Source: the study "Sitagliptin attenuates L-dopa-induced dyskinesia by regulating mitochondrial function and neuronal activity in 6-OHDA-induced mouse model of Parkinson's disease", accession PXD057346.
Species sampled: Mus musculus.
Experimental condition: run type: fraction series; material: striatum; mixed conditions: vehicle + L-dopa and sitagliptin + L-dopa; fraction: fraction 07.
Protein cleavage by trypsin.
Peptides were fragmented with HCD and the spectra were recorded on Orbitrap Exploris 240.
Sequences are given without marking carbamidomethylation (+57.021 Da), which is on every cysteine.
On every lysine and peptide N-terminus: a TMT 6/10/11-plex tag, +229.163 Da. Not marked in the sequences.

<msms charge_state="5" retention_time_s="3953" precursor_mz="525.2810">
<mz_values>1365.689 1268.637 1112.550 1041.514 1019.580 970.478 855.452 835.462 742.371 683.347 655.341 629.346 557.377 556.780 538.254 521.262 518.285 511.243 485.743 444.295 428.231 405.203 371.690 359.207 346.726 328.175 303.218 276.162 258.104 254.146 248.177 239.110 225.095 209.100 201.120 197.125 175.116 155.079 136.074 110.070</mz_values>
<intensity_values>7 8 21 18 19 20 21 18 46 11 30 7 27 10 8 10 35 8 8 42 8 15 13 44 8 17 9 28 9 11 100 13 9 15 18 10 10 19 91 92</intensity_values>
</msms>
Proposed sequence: LTLYDIAHTPGVAADLSHIETR [0.99]
Mods: only the fixed ones
Monoisotopic mass: 2621.4016 Da
Explained intensity: 80%
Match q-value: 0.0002
Organism: Mus musculus
Labelled peaks:
110.070  immonium H
136.074  immonium Y
742.371  y6
444.295  b2
518.285  y4
655.341  y5
276.162  y2
557.377  b3
855.452  y7
1112.550  y10
970.478  y8
155.079  int. PG
1019.580  b7
201.120  int. LS
1041.514  y9
835.462  b5
328.175  y5^2+
405.203  y3
209.100  int. AH
371.690  y6^2+
239.110  int. HT
254.146  int. PGV
683.347  y13^2+
521.262  y9^2+
556.780  y10^2+
175.116  y1
225.095  int. SH
258.104  int. AAD
511.243  int. PGVAAD
1268.637  y12
485.743  y8^2+
428.231  y7^2+
629.346  b9^2+
1365.689  y13